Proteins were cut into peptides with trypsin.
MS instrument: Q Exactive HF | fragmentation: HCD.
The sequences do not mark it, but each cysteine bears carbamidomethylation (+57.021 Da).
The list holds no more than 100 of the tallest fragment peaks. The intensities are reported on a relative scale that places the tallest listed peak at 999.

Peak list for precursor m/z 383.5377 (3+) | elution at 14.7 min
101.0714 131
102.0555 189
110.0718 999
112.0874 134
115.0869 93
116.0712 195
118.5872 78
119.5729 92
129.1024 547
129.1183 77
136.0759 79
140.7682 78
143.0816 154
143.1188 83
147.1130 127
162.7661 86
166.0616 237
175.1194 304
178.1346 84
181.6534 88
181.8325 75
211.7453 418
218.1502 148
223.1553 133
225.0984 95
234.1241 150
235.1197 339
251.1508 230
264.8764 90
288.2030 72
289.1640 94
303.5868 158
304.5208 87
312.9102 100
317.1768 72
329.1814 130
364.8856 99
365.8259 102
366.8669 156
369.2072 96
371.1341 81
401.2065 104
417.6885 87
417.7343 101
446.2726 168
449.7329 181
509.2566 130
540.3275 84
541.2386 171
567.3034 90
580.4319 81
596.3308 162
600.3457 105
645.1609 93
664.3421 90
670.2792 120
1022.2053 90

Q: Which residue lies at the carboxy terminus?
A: Arginine, R.

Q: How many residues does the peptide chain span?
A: A total of 10 residues.

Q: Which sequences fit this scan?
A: LHPHAM(+15.99)ASIR (confidence 99%)

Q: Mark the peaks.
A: Imm-H = 110.0718, y1 = 175.1194, b2 = 251.1508, y8(2+) = 449.7329, y4 = 446.2726, Imm-R-NH3 = 112.0874, a2 = 223.1553, y9-H2O(2+) = 509.2566, y6-CH4SO = 600.3457, y7(2+) = 401.2065, y8-CH4SO(2+) = 417.7343, y7-CH4SO(2+) = 369.2072, y6 = 664.3421, y2 = 288.2030

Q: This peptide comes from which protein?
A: All-trans-retinol 13,14-reductase (Retsat, Q64FW2), residues 543 to 552.

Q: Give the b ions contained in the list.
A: b2.

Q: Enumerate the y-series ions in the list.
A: y1, y2, y4, y6, y7 and y8.

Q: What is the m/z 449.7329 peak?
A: m/z 449.7329 is y8(2+): the last 8 residues (PHAMASIR), charge 2+.